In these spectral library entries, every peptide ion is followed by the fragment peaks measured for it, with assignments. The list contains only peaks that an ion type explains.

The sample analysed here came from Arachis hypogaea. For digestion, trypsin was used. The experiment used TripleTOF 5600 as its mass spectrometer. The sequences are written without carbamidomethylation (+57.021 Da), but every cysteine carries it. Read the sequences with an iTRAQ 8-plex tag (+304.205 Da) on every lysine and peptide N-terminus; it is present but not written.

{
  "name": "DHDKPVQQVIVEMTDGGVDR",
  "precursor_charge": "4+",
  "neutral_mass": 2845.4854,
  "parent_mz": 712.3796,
  "peakList": [[110.069, 13, "Imm-H"], [175.117, 35, "y1"], [257.125, 9, "internal QQ"], [368.878, 18, "b4^3"], [420.239, 35, "b1"], [446.240, 8, "y4"], [503.259, 100, "y5"], [519.622, 25, "b8^3"], [557.302, 12, "b2"], [618.273, 29, "y6"], [672.321, 29, "b3"], [719.318, 31, "y7"], [828.475, 14, "b9^2"], [850.376, 36, "y8"], [961.408, 11, "y9-18"], [979.419, 35, "y9"], [1078.466, 24, "y10"], [1104.620, 61, "b4"], [1191.560, 13, "y11"], [1300.735, 12, "b6"], [1428.817, 19, "b7"], [1556.880, 39, "b8"], [1655.959, 25, "b9"]]
}
Estimated probability: 0.99

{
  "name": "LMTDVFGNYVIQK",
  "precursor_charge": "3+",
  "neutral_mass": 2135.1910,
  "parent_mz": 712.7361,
  "peakList": [[136.073, 100, "Imm-Y"], [305.214, 37, "cleaved tag"], [418.297, 27, "b1"], [451.312, 86, "y1"], [562.346, 28, "y2-17"], [579.378, 39, "y2"], [622.385, 36, "a3"], [692.465, 50, "y3"], [765.401, 70, "b4"], [791.539, 34, "y4"], [864.483, 46, "b5"], [1182.635, 41, "b8"]]
}
Estimated probability: 0.99

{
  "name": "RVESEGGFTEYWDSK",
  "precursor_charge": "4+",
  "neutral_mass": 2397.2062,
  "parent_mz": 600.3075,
  "peakList": [[136.075, 86, "Imm-Y"], [159.091, 100, "Imm-W"], [305.211, 23, "cleaved tag"], [451.318, 47, "y1"], [538.342, 34, "y2"], [653.365, 19, "y3"], [962.523, 19, "b6"], [1019.554, 48, "b7"], [1138.607, 20, "a8"], [1166.599, 22, "b8"], [1249.645, 40, "b9-18"], [1267.639, 12, "b9"], [1396.681, 15, "b10"]]
}
Estimated probability: 0.99